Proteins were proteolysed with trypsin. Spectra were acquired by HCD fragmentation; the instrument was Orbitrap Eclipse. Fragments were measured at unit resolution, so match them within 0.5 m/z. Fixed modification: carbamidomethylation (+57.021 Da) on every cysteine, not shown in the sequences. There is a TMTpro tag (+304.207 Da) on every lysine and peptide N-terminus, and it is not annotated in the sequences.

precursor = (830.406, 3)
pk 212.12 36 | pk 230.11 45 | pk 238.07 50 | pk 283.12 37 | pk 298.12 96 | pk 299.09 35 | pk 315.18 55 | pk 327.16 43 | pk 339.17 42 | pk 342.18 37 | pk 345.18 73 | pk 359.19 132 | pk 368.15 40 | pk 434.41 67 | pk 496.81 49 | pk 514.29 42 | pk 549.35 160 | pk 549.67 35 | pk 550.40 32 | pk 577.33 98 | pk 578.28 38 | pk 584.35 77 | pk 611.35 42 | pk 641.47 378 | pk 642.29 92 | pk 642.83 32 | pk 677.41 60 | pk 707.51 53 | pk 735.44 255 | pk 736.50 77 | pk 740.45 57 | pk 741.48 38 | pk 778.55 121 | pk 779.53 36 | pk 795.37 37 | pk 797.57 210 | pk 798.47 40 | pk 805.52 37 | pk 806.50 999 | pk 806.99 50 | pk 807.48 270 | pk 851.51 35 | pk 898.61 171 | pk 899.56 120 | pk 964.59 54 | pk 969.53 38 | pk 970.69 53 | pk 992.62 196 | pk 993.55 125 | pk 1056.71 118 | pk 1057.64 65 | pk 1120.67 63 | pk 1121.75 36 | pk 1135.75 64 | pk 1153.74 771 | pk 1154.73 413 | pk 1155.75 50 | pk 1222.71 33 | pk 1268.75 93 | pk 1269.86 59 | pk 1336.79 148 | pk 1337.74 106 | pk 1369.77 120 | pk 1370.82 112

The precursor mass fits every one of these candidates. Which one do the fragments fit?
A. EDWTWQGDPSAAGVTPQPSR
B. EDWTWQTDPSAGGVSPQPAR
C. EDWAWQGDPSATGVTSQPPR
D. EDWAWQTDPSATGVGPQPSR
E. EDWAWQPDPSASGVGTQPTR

Answer: D

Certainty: very high, 99%
Fragment matches: 359.19 is y3 +PSR | 584.35 is y5 +PQ | 641.47 is y6 +G | 797.57 is y8 +GV | 898.61 is y9 +T | 969.53 is y10 +A | 1056.71 is y11 +S | 1153.74 is y12 +P | 577.33 is y12++ | 1268.75 is y13 +D | 1369.77 is y14 +T | 434.41 is b1 +E | 549.35 is b2 +D | 735.44 is b3 +W | 806.50 is b4 +A | 992.62 is b5 +W | 1120.67 is b6 +Q | 1336.79 is b8 +TD | 1135.75 is y12-H2O | 707.51 is a3 | 778.55 is a4 | 964.59 is a5 | 642.29 is y6 13C | 736.50 is b3 13C | 798.47 is y8 13C | 899.56 is y9 13C | 993.55 is b5 13C | 1057.64 is y11 13C | 1121.75 is b6 13C | 1154.73 is y12 13C | 1269.86 is y13 13C | 1337.74 is b8 13C | 1370.82 is y14 13C